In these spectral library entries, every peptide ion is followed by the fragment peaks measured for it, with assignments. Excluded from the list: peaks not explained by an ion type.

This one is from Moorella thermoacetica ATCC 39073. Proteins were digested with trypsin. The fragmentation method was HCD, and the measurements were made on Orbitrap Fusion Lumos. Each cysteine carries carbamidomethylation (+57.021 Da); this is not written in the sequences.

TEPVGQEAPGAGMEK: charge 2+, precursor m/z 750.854
* 129.103 32 y1-H2O
* 130.086 21 y1-NH3
* 147.113 60 y1
* 169.134 588 int PV-CO
* 186.088 31 int GQ
* 197.129 250 int PV
* 203.103 210 a2
* 231.097 209 b2
* 254.150 94 int PVG
* 258.146 34 y2-H2O
* 276.156 46 y2
* 315.130 35 int GQE
* 328.150 69 b3
* 382.207 125 int PVGQ
* 407.198 35 y3
* 414.183 36 int PGAGM
* 464.218 116 y4
* 511.253 75 int PVGQE
* 535.258 48 y5
* 543.221 85 int PGAGME
* 582.290 108 int PVGQEA
* 592.275 114 y6
* 626.804 40 y13-H2O²⁺
* 635.808 576 y13²⁺
* 671.313 72 y7-H2O
* 689.329 999 y7
* 760.366 337 y8
* 871.400 64 y9-H2O
* 889.410 258 y9
* 1000.448 66 y10-NH3
* 1017.469 71 y10
* 1056.471 36 y11-H2O
* 1057.472 65 y11-NH3
* 1074.488 923 y11
* 1173.560 170 y12
* 1270.617 221 y13
Reliability: high

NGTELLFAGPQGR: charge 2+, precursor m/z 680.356
* 172.072 58 b2
* 175.119 89 y1
* 231.097 37 int TE
* 232.140 51 y2
* 255.109 163 b3-H2O
* 256.092 41 b3-NH3
* 273.119 83 b3
* 326.172 27 int TEL-H2O
* 344.181 31 int TEL
* 384.152 128 b4-H2O
* 385.135 59 b4-NH3
* 402.162 77 b4
* 440.225 34 y4-NH3
* 457.252 120 y4
* 487.250 25 a5
* 497.240 102 b5-H2O
* 498.221 70 b5-NH3
* 514.274 526 y5
* 515.246 69 b5
* 568.284 26 y6-NH3
* 585.311 513 y6
* 610.323 32 b6-H2O
* 611.300 27 b6-NH3
* 715.348 49 y7-NH3
* 732.380 999 y7
* 845.463 693 y8
* 958.547 382 y9
* 1069.579 31 y10-H2O
* 1087.591 277 y10
* 1188.640 42 y11
Reliability: high

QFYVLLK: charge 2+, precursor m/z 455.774
* 120.081 375 imm(F)
* 129.103 473 y1-H2O
* 130.087 468 y1-NH3
* 136.076 999 imm(Y)
* 147.113 898 y1
* 242.186 78 y2-H2O
* 248.140 163 a2
* 258.123 114 b2-H2O
* 259.107 112 b2-NH3
* 260.197 594 y2
* 373.281 658 y3
* 376.223 209 int YVL
* 410.208 74 int FYV
* 421.188 274 b3-H2O
* 422.171 242 b3-NH3
* 446.769 587 prec-H2O²⁺
* 472.350 434 y4
* 520.256 688 b4-H2O
* 521.242 158 b4-NH3
* 633.340 485 b5-H2O
* 635.413 532 y5
* 782.480 90 y6
Reliability: high

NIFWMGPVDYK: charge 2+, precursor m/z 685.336
* 120.081 170 imm(F)
* 127.087 28 int GP-CO
* 129.103 66 y1-H2O
* 130.086 28 y1-NH3
* 136.076 151 imm(Y)
* 147.113 57 y1
* 155.082 27 int GP
* 159.092 79 imm(W)
* 169.134 48 int PV-CO
* 197.129 41 int PV
* 200.140 999 a2
* 215.103 25 int VD
* 228.135 352 b2
* 233.165 30 int IF-CO
* 254.150 48 int GPV
* 261.160 41 int IF
* 306.160 88 int FW-CO
* 310.177 172 y2
* 312.155 76 int PVD
* 334.155 135 int FW
* 357.193 49 b3-H2O
* 369.177 116 int GPVD
* 375.203 204 b3
* 425.202 119 y3
* 561.283 41 b4
* 621.325 131 y5
* 660.336 37 y6-H2O
* 678.347 426 y6
* 809.388 376 y7
* 995.468 271 y8
* 1142.533 278 y9
Reliability: high